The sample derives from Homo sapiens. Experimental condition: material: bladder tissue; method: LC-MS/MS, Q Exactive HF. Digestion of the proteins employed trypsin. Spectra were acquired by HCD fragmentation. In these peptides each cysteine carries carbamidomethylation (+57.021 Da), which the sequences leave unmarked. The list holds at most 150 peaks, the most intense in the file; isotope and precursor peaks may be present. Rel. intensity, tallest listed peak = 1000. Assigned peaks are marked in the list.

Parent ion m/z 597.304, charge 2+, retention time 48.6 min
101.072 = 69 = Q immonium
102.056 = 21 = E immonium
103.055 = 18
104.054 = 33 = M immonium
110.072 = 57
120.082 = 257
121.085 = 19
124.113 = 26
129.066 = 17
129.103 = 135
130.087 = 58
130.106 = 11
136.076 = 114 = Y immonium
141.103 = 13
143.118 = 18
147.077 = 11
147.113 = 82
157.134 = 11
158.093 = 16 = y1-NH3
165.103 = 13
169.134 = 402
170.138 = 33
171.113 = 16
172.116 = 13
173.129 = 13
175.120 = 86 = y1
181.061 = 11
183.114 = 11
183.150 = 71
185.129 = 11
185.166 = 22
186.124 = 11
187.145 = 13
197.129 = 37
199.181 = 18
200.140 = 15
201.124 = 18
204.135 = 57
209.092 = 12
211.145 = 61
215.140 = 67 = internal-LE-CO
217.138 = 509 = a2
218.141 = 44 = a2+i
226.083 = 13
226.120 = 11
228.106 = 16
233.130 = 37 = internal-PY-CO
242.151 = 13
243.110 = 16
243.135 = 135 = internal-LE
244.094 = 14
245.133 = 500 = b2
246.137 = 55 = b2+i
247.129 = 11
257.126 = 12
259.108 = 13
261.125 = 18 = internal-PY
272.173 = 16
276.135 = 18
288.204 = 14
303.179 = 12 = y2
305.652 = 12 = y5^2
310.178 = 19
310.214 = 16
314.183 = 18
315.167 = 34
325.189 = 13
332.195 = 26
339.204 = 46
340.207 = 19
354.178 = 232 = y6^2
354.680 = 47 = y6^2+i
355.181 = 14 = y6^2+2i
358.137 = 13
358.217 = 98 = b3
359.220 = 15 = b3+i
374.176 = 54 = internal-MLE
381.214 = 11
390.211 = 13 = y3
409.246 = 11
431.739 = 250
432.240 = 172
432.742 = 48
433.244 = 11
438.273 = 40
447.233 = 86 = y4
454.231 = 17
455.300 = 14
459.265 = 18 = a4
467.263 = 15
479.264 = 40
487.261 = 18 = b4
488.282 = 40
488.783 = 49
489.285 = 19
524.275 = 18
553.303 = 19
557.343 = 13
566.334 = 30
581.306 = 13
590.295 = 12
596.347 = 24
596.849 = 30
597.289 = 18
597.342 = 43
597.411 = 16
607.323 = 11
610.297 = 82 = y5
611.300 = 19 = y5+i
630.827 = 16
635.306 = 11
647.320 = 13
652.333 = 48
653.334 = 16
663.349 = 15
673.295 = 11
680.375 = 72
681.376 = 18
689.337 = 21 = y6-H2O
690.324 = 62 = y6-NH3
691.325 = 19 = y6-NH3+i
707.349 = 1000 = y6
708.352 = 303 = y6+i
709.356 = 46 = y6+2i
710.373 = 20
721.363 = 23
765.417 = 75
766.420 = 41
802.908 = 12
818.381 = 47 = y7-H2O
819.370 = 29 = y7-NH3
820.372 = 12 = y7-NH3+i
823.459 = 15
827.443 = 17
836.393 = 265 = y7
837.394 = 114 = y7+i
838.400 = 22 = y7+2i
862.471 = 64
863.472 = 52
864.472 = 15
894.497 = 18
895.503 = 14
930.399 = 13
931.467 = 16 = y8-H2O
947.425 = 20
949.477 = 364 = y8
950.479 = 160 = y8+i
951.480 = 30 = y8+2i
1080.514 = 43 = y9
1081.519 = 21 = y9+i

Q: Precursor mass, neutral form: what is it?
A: Computed: 1192.593 Da. Method: (m/z − 1.00728) × 2.

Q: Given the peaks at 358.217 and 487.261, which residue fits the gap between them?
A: Spacing 129.044 -> glutamate (E), residue mass 129.043.

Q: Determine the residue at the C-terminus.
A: Arginine, R.

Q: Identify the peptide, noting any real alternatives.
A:
#1 LMLEPYGSQR	high

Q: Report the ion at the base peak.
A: m/z: 707.349 | Ion: y6 | Description: the last 6 residues (PYGSQR), charge 1+

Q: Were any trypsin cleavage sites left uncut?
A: None present.

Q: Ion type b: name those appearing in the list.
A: b2, b3 and b4.